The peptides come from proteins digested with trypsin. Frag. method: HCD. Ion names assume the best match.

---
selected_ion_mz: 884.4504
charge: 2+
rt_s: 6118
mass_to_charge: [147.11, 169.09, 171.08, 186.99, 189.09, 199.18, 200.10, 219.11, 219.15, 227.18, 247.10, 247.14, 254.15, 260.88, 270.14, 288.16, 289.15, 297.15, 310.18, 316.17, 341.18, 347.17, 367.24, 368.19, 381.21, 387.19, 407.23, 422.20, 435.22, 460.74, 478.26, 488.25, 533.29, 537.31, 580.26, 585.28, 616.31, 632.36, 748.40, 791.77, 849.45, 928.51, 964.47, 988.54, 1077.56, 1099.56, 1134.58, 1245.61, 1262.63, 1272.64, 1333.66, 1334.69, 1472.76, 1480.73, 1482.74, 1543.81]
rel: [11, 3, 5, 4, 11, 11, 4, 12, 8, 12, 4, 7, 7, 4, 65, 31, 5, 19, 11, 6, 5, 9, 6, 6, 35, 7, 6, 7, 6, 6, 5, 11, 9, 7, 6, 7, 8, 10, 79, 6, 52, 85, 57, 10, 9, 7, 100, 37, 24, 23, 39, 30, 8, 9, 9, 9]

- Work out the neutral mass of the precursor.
  Taking the proton mass 1.00728 off the m/z and then multiplying by 2 gives 1766.886 Da.

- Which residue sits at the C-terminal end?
  Lysine [K].

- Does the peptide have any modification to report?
  The answer is no.

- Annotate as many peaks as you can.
  y1 +K 147.11, y2 +Y 310.18, y3 +A 381.21, y5 +GV 537.31, y7 +PN 748.40, y8 +T 849.45, y9 +D 964.47, y10 +L 1077.56, y11 +G 1134.58, y12 +Q 1262.63, y13 +A 1333.66, y14 +F 1480.73, b2 +TS 189.09, b3 +V 288.16, b4 +F 435.22, y12-NH3 1245.61, b2-H2O 171.08, b3-H2O 270.14, b5-H2O 488.25, b6-H2O 616.31, a4 407.23, int(AQ) 200.10, int(FA) 219.11, int(VF-CO) 219.15, int(VF) 247.14, int(FAQ) 347.17, int(PNGV) 368.19

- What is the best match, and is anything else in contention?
  1) TSVFAQGLDTPNGVAYK (very strong)

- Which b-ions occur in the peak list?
  b2, b3 and b4.

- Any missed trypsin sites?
  It has none.

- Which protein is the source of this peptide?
  L-sorbosone dehydrogenase (sndH, Q6MP75, Bdellovibrio bacteriovorus), residues 73 to 89.

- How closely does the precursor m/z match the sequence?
  Computed m/z 884.4492, giving +1.3 ppm error.